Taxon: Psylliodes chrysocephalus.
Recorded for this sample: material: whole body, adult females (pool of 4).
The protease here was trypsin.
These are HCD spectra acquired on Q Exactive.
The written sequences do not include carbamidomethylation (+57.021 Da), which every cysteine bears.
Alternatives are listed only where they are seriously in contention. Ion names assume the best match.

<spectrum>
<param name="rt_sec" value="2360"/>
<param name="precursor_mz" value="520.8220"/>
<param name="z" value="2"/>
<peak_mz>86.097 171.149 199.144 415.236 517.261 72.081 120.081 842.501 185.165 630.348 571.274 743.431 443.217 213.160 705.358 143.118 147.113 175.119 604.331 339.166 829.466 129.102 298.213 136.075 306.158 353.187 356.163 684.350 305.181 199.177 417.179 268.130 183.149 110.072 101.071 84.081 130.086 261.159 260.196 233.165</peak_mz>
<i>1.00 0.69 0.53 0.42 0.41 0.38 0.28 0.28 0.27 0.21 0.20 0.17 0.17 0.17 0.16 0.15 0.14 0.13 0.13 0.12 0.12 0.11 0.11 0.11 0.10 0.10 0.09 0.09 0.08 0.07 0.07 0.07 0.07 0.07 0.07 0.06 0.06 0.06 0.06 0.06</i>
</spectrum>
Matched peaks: 147.113 y1 +K | 305.181 y3 +GT | 517.261 y5 +PD | 630.348 y6 +L | 743.431 y7 +L | 842.501 y8 +V | 199.144 b2 +VV | 298.213 b3 +V | 129.102 y1-H2O | 130.086 y1-NH3 | 171.149 a2 | 185.165 internal-VL-CO | 213.160 internal-VL | 72.081 imm(V) | 84.081 imm(K-NH3) | 86.097 imm(L/I)
Best match: VVVLLPDGTK
How sure: 99%
Lower-ranked matches: none
Modified residues: none
Error: +1.6 ppm
Intensity explained: 61%
Backbone bonds with an ion: 6 of 9
Taxon: Psylliodes chrysocephalus
Stretches of unproven order: P6-D7, G8-T9